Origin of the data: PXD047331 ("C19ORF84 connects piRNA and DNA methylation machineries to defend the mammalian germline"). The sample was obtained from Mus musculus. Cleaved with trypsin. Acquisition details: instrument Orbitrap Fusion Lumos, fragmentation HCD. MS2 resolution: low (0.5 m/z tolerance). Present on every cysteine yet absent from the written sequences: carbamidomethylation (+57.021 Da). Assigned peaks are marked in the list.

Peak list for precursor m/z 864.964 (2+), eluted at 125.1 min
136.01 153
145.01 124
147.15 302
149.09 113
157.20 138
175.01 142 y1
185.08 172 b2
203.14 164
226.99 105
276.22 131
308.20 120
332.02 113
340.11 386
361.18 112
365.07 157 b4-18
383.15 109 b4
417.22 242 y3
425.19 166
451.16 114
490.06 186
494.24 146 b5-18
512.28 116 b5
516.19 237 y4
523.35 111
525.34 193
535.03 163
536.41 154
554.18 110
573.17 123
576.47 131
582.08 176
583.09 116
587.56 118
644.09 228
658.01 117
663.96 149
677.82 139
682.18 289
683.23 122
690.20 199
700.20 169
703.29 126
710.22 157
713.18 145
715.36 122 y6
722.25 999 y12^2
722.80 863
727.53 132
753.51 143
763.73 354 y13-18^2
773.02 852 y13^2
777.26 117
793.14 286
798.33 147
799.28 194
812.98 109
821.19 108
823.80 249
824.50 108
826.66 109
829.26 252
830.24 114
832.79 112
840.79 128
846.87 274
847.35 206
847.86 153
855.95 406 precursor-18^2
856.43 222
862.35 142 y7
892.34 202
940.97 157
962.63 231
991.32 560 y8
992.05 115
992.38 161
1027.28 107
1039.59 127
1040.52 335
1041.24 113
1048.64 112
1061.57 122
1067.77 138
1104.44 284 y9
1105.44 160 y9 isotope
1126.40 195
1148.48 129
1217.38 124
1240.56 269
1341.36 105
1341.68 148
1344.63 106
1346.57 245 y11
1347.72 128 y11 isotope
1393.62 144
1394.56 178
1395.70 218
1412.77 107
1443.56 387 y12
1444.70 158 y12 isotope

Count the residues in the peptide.
Peptide length = 15 residues.

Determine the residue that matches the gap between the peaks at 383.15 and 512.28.
Observed 129.13, residue mass 129.04, matched to glutamate (E).

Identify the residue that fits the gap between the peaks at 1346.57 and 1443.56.
A residue mass of 97.05, that of proline (P), matches the observed gap of 96.99.

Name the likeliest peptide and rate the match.
LATPELLEM(+15.99)AQVLER 99%